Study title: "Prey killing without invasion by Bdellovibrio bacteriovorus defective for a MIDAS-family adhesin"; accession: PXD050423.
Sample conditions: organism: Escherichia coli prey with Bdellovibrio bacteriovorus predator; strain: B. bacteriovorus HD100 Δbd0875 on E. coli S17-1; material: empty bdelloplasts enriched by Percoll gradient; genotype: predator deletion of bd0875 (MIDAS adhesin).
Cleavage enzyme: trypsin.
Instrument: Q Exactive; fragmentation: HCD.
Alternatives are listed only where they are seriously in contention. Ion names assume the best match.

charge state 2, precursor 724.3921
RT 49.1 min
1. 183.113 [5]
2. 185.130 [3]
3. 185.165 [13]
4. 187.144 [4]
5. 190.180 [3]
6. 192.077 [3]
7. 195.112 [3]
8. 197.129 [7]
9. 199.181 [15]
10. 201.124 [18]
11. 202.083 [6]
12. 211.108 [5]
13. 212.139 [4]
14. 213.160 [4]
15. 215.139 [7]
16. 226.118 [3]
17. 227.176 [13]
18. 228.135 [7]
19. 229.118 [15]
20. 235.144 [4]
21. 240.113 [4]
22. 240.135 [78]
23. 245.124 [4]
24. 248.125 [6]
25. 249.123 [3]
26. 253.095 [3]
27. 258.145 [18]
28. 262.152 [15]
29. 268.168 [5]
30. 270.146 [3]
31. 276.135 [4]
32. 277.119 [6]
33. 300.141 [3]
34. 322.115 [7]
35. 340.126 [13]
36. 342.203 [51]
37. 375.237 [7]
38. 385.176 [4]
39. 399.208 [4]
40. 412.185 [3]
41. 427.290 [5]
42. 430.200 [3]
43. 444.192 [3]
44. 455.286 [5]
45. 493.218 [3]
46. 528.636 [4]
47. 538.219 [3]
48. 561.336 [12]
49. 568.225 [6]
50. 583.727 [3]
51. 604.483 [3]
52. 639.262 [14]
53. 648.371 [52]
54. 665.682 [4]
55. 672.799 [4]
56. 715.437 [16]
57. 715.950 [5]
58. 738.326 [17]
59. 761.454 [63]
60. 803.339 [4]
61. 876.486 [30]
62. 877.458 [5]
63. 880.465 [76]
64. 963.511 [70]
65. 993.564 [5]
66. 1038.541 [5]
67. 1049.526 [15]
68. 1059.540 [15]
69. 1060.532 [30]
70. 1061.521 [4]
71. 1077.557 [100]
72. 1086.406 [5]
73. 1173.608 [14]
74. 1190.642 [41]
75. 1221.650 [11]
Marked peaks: {"183.113": "int TV-H2O", "185.165": "int VL-CO", "201.124": "int TV", "202.083": "int NS", "213.160": "int VL", "228.135": "int LN", "229.118": "int DI", "240.135": "b3-H2O", "245.124": "y2-NH3", "258.145": "b3", "262.152": "y2", "375.237": "y3", "561.336": "y5", "648.371": "y6", "761.454": "y7", "876.486": "y8", "963.511": "y9", "1059.540": "y10-H2O", "1060.532": "y10-NH3", "1077.557": "y10", "1173.608": "y11-NH3", "1190.642": "y11"}
Likeliest peptide: GTVLNSDISSVISR 99%
Mods: none | Formula: C60H106N18O23 | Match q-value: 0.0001 | Measured neutral mass: 1446.770 Da | Residues whose order the peaks leave open: G1-V3, S10-V11, S13-R14